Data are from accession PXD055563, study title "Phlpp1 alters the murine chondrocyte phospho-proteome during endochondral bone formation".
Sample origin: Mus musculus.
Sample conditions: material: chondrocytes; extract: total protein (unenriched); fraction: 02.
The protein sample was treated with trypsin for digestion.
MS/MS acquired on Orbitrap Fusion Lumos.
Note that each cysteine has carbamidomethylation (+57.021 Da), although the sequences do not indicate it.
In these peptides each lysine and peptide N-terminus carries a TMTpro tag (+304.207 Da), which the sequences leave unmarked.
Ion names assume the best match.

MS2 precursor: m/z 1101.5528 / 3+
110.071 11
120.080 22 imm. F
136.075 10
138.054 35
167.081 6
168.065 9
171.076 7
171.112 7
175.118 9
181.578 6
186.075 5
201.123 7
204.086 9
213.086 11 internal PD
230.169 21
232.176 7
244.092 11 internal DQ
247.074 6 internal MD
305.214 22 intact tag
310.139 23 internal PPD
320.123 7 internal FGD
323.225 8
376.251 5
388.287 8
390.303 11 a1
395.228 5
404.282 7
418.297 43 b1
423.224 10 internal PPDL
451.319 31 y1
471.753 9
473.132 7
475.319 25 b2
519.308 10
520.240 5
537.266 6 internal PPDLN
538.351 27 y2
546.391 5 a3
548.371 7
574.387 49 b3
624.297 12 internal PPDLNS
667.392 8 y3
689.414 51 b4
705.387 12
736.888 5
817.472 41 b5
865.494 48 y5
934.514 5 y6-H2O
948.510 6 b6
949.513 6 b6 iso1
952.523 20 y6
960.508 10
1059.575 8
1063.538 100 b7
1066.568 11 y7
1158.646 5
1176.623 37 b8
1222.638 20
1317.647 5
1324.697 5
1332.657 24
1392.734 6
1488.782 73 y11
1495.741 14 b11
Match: LGVDQMDLFGDMSTPPDLNSPTESK
Confidence in the match: 99%
Modified residues: only the fixed ones
Chemical formula: C130[13C]14H230N30[15N]4O49S2
Monoisotopic mass: 3301.6343 Da
Precursor mass error: +0.7 ppm
Intensity explained: 70%
Bonds covered: 16 of 24
Organism: Mus musculus
Neutral mass: 3301.637 Da
Residues the ladder does not order: F9-D11, M12-T14, P15-L18, P21-T22